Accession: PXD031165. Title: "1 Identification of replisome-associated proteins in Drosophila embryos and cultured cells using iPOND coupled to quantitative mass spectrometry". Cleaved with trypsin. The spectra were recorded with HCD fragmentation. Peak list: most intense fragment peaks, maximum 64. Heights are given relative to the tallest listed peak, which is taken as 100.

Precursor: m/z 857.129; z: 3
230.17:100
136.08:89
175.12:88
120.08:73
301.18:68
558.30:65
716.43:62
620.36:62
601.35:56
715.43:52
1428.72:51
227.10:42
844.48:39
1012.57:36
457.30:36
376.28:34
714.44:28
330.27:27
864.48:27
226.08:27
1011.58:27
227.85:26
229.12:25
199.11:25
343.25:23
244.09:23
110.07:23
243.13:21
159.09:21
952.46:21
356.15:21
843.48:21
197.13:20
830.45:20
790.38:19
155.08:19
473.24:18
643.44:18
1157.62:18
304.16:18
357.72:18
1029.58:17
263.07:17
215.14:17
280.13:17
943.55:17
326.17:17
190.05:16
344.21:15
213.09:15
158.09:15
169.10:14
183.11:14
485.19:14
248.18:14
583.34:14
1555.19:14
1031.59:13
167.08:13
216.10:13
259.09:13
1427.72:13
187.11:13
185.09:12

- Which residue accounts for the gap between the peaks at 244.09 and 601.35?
  The gap is 357.26, which matches lysine (K) with a TMT 6/10/11-plex tag, residue mass 357.26.

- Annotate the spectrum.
  - 175.12: y1
- 715.43: y5
- 830.45: y6
- 1427.72: y11
- 244.09: b2
- 601.35: b3
- 301.18: b3(2+)
- 714.44: b4
- 357.72: b4(2+)
- 843.48: b5
- 1029.58: b7
- 620.36: b9(2+)
- 158.09: y1-NH3
- 226.08: b2-H2O
- 583.34: b3-H2O
- 1011.58: b7-H2O
- 216.10: a2
- 356.15: internal-PEE
- 485.19: internal-PEEE
- 159.09: imm. W
- 230.17: intact tag

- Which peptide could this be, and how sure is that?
  [Acetyl]-SNK[TMT6plex]IEVSLPEEELDWIQLR (prob. 99%)

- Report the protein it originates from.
  RE16337p (Dmel\CG9921, Q9VXH4), residues 2 to 20.